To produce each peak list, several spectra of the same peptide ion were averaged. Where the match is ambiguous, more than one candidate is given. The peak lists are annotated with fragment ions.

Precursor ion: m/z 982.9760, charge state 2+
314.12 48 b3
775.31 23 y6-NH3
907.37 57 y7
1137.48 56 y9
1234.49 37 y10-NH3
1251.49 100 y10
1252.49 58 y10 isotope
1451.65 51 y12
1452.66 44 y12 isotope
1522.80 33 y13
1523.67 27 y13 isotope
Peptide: ISIEASLNTEDPQYQEK
Probability correct: 90%
Modified residues: none | Elemental formula: C84H133N21O33 | Explained intensity: 100% | Order not fixed by the main ion series: I1-I3, S6-L7, T9-E10, D11-K17

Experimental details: The sample was taken from Zea mays. Fragmentation = HCD. Fragment masses are of low resolution, good to about 0.5 m/z.